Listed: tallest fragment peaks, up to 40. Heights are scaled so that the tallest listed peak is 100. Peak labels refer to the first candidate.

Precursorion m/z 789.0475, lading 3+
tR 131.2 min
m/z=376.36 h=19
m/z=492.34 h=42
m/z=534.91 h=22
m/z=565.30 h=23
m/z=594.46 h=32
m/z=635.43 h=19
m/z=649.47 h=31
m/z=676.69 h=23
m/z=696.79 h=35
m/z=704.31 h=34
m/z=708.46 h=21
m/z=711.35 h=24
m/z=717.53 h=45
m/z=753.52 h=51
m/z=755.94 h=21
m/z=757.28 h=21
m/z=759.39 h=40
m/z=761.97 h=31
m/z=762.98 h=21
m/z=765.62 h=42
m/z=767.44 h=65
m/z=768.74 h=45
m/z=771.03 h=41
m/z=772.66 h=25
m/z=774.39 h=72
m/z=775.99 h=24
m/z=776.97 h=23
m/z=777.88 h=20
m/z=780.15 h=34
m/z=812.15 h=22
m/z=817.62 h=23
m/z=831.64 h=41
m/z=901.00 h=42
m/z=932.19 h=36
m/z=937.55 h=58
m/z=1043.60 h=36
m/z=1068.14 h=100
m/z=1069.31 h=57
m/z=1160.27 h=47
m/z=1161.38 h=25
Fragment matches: y4 565.30; y6 +SD 767.44; y9^2+ +PGF 534.91; y12^2+ +LDH 717.53; y14^2+ +LD 831.64; y16^2+ +PD 937.55; b4 704.31; b6 +LD 932.19; b8 +LD 1160.27; b9^2+ +H 649.47; b14^2+ 901.00; y12-H2O^2+ 708.46; b8 isotope 1161.38
Matches:
  [+229.1629]-FDPDLDLDHPGFSDQVYR 90%
Chemical formula: C104[13C]4H154N25[15N]O34
Calculated monoisotopic mass: 2364.1225 Da
Precursor error: -0.8 ppm
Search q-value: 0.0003
Protein: Tyrosine 3-monooxygenase (TH, P07101)
Measured neutral mass: 2364.121 Da
Order taken from the database: F1-D2, P3-D4, L5-D6, L7-D8, P10-F12, S13-D14, Q15-R18

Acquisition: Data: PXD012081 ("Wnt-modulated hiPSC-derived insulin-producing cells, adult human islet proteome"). The sample material stems from Homo sapiens. The sample: run type: fraction series; material: hiPSC-derived pancreatic endocrine cells and adult pancreatic islets (mixed in TMT pool); extract: basic pH reversed-phase peptide fraction. The digestion used trypsin. Run on Orbitrap Fusion, fragmented with CID. Fragments were measured at unit resolution, so match them within 0.5 m/z.